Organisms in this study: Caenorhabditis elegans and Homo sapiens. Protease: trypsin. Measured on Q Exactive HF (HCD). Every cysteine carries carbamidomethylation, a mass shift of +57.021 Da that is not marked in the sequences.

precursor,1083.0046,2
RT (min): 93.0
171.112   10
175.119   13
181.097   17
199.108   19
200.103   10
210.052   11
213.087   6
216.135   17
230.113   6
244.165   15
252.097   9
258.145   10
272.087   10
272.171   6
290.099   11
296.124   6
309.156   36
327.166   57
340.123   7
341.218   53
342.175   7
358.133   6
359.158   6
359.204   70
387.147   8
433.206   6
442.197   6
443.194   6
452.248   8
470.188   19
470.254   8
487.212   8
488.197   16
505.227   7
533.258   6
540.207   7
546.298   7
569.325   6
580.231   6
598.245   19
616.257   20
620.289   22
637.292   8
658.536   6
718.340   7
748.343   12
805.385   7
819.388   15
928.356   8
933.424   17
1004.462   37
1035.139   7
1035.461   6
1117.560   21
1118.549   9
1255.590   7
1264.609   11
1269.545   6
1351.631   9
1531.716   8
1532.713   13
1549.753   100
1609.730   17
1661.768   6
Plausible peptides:
1. SSDPTQPTSFIANAQSQEEK (firm)
Formula: C90H141N25O37; Calculated monoisotopic mass: 2163.9920 Da; Share of listed intensity explained: 60%; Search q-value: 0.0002; Source protein: CRAL-TRIO domain-containing protein (unc-73, O61528); Position in protein: 2082-2101; Precursor neutral mass: 2163.995 Da; Residues the ladder does not order: S1-D3, P7-T8, Q17-K20
Interpreted peaks: {"171.112": "int PT-CO", "181.097": "int PT-H2O", "199.108": "int PT", "200.103": "int AQ", "213.087": "int DP", "230.113": "int TQ", "258.145": "y2-H2O", "272.087": "b3-H2O", "290.099": "b3", "309.156": "int PTQ-H2O", "327.166": "int PTQ", "359.158": "a4", "387.147": "b4", "433.206": "int PTSF", "470.188": "b5-H2O", "488.197": "b5", "533.258": "y4", "598.245": "b6-H2O", "616.257": "b6", "620.289": "y5", "718.340": "y13-NH3++", "748.343": "y6", "819.388": "y7", "933.424": "y8", "1004.462": "y9", "1117.560": "y10", "1264.609": "y11", "1351.631": "y12", "1531.716": "y14-H2O", "1532.713": "y14-NH3", "1549.753": "y14"}